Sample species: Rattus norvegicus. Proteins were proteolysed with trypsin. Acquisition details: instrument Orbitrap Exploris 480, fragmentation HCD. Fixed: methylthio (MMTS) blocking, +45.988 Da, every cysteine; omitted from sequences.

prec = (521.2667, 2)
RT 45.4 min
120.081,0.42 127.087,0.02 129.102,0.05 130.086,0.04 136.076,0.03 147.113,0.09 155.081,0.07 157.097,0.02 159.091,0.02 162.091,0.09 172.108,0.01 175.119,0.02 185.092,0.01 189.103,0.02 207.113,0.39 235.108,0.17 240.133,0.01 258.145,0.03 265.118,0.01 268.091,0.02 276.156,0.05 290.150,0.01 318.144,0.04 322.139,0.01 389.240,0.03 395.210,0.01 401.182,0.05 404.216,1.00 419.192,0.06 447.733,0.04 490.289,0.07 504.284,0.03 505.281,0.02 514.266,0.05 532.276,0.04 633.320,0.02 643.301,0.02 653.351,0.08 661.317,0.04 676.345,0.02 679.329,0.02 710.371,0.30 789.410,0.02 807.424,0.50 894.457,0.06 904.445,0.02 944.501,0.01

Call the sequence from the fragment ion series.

Precursor at m/z 521.2667 and 2+, hence neutral mass 1040.519 Da.

Reading from the C-terminal end, the y series starts at water plus a proton (19.018):
y1 147.113: +128.095 = K
y2 276.156: +129.043 = E
y3 389.240: +113.084 = L/I
y4 490.289: +101.049 = T
y5 653.351: +163.062 = Y
y6 710.371: +57.020 = G
y7 807.424: +97.053 = P
y8 894.457: +87.033 = S
Delta (MH+ - last y): 147.07 = F

Answer: the peptide is FSPGYTIEK, with calculated mass 1040.518 Da. Telling L from I takes more than these masses.

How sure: 99%
Fragment assignments: y(7)(2+) = 404.216 | y(7) = 807.424 | F immonium = 120.081 | a(2) = 207.113 | y(6) = 710.371 | b(2) = 235.108 | y(1) = 147.113 | y(5) = 653.351 | PG internal = 155.081 | y(4) = 490.289 | PGYT internal = 419.192 | y(8) = 894.457 | y(1)-H2O = 129.102 | y(2) = 276.156 | PGY internal = 318.144 | PGYTIE internal = 661.317 | y(1)-NH3 = 130.086 | y(8)(2+) = 447.733 | PGYTI internal = 532.276 | y(2)-H2O = 258.145 | Y immonium = 136.076 | y(3) = 389.240 | y(7)-H2O = 789.410 | SP-CO internal = 157.097 | PG-CO internal = 127.087 | y(7)-H2O(2+) = 395.210 | SP internal = 185.092 | YT internal = 265.118 | GYT internal = 322.139